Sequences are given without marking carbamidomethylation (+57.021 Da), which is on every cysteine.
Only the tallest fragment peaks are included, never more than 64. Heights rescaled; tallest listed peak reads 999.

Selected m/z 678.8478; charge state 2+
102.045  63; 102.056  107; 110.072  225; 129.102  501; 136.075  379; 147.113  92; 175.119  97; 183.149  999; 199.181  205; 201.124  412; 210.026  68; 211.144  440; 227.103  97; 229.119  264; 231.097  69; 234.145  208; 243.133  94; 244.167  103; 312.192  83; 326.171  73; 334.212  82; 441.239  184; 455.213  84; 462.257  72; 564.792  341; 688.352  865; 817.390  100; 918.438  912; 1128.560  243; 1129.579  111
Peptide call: VEPITEPEVESK
Posterior probability: 0.99
Modifications: none
Molecular formula: C59H97N13O23
Precursor mass error: -0.7 ppm
Explained intensity: 76%
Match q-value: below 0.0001
Species: Homo sapiens
Neutral mass: 1355.681 Da
Order not shown by the fragments: V1-E2, P7-E8, V9-E10
Peak assignments:
183.15,internal-PI-CO
918.44,y8
688.35,y6
129.10,y1-H2O
211.14,internal-PI
201.12,a2
564.79,y10++
229.12,b2
234.15,y2
102.06,imm. E
817.39,y7
227.10,internal-EP
147.11,y1
455.21,internal-EPEV
312.19,internal-PIT
326.17,b3
462.26,y4
231.10,internal-TE

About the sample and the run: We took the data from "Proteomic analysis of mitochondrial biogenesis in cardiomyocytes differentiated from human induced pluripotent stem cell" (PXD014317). Species in the dataset: Homo sapiens and Mus musculus. Sample conditions: material: iPSC-derived cardiomyocytes; time: day 39 of differentiation; extract: mitochondria-enriched protein extract. Protease: trypsin. Source instrument: Q Exactive.